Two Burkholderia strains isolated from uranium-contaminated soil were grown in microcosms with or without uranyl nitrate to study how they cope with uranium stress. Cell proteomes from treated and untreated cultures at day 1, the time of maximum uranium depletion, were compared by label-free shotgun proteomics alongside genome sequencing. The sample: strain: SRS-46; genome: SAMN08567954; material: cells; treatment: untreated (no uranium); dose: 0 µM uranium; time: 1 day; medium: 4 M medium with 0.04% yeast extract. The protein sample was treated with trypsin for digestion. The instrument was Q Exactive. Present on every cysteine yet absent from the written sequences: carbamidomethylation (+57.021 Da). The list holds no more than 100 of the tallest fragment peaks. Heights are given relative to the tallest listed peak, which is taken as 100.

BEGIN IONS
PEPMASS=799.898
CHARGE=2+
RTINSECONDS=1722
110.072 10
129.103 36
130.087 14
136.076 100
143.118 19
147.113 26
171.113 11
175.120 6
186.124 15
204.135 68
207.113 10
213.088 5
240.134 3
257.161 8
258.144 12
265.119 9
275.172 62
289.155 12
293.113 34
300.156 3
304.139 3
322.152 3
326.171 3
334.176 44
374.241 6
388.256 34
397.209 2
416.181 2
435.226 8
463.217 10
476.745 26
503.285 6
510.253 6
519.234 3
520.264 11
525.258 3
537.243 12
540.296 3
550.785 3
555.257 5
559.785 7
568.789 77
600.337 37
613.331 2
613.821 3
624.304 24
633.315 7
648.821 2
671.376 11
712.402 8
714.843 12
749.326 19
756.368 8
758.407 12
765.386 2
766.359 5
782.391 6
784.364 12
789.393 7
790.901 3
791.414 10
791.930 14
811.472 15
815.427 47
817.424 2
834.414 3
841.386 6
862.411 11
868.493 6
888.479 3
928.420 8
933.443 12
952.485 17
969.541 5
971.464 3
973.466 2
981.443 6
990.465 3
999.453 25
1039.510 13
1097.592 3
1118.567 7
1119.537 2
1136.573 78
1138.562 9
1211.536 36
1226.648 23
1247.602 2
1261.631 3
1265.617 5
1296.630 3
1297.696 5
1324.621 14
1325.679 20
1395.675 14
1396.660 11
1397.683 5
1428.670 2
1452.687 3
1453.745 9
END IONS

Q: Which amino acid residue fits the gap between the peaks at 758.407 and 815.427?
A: A gap of 57.020 fits glycine (G), residue mass 57.021.

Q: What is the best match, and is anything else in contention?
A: GLYEPSHGSAPDIAGK
Confidence in the match: almost certain

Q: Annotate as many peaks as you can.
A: 110.072 immonium H, 129.103 y1-H2O, 130.087 y1-NH3, 136.076 immonium Y, 143.118 a2, 147.113 y1, 171.113 b2, 186.124 y2-H2O, 204.135 y2, 213.088 internal PD, 257.161 y3-H2O, 258.144 y3-NH3, 265.119 internal YE-CO, 275.172 y3, 293.113 internal YE, 300.156 internal DIA, 304.139 internal PSH-H2O, 322.152 internal PSH, 326.171 internal PDI, 334.176 b3, 388.256 y4, 397.209 internal APDI, 435.226 a4, 463.217 b4, 476.745 y10++, 503.285 y5, 520.264 y11++, 537.243 internal PSHGSA, 559.785 y12-H2O++, 568.789 y12++, 600.337 y6, 624.304 y13-H2O++, 633.315 y13++, 671.376 y7, 714.843 y14++, 756.368 a7, 758.407 y8, 766.359 b7-H2O, 784.364 b7, 815.427 y9, 841.386 b8, 928.420 b9, 952.485 y10, 971.464 a10, 981.443 b10-H2O, 999.453 b10, 1039.510 y11, 1118.567 y12-H2O, 1119.537 y12-NH3, 1136.573 y12, 1211.536 b12, 1247.602 y13-H2O, 1265.617 y13, 1296.630 a13, 1324.621 b13, 1428.670 y14, 1452.687 b15
Likely also present: RVEVEVVGTQEVQK, 2+, precursor 800.44. Ions: 374.241 y3, 613.331 b5, 712.402 b6, 811.472 b7, 868.493 b8, 888.479 y8, 969.541 b9, 1097.592 b10, 1226.648 b11